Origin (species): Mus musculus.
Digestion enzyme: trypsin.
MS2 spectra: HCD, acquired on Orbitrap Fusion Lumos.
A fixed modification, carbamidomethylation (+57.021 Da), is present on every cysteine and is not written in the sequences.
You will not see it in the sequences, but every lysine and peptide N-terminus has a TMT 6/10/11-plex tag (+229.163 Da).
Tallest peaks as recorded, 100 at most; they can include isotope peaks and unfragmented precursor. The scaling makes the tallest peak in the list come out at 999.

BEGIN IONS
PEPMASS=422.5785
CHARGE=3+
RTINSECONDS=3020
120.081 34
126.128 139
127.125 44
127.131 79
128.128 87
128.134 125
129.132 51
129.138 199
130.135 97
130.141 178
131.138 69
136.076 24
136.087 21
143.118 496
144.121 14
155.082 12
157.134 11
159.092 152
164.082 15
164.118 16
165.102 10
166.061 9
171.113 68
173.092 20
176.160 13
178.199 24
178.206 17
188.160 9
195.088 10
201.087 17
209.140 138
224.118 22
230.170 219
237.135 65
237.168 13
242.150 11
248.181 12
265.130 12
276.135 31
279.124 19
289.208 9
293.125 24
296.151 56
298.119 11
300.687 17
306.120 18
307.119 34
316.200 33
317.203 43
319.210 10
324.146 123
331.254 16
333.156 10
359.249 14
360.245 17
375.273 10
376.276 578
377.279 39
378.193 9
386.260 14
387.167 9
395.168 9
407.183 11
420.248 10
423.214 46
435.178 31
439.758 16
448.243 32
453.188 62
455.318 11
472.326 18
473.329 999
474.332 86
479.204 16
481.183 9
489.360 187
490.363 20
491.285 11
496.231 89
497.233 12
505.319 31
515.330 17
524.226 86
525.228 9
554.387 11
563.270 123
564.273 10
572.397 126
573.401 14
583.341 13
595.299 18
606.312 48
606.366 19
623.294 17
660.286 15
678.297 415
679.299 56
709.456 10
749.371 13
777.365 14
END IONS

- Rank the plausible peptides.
  SMDDVIK
Confidence: high
Not ruled out: none

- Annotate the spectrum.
  126.128 [reporter ion], 127.125 [reporter ion], 127.131 [reporter ion], 128.128 [reporter ion], 128.134 [reporter ion], 129.132 [reporter ion], 129.138 [reporter ion], 130.135 [reporter ion], 130.141 [reporter ion], 131.138 [reporter ion], 230.170 [cleaved tag], 289.208 [a1], 317.203 [b1], 359.249 [y1-NH3], 376.276 [y1], 377.279 [y1 13C], 420.248 [a2], 448.243 [b2], 489.360 [y2], 490.363 [y2 13C], 563.270 [b3], 564.273 [b3 13C], 660.286 [b4-H2O], 678.297 [b4], 679.299 [b4 13C], 749.371 [a5], 777.365 [b5]

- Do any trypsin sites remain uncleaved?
  Missed cleavages: none.